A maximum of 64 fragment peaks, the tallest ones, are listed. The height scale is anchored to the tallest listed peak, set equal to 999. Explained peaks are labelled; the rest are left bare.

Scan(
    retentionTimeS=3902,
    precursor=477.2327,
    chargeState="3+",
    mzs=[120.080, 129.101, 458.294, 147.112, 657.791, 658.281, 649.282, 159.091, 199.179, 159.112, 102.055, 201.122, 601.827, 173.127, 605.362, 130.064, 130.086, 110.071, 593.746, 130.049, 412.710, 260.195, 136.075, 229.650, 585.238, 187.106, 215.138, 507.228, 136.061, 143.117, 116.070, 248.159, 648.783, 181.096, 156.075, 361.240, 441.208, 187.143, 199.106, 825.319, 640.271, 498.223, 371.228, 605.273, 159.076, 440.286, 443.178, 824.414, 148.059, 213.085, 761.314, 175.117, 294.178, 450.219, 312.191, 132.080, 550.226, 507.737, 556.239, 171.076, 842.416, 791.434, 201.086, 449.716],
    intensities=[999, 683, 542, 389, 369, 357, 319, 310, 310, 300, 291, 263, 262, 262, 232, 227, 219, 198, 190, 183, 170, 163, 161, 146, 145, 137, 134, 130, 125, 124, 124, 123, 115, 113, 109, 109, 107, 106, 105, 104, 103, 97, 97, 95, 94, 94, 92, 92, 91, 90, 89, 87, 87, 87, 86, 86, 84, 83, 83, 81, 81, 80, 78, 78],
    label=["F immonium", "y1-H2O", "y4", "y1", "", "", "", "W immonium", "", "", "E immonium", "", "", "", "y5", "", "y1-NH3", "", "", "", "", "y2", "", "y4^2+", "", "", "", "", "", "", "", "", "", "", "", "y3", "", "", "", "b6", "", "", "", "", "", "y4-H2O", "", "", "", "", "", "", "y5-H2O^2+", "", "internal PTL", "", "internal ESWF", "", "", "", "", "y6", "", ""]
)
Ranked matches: {"KM[+15.9949]M[+15.9949]ESWFPTLK": 0.98}
Modified residues: oxidation on M2 and oxidation on M3 | Theoretical neutral mass: 1428.6781 Da | Explained intensity: 40% | Measured neutral mass: 1428.676 Da | Order not fixed by the main ion series: K1-S5

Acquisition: Derived from Blautia producta ATCC 27340 = DSM 2950. Conditions of this sample: strain: DSM 2950; genome: CP039126; material: cells; time: exponential phase; medium: YCFA; extract: low-molecular-weight fraction, basic depletion (ACN/TEAB). Protease for the digest: trypsin. The data were collected using HCD fragmentation.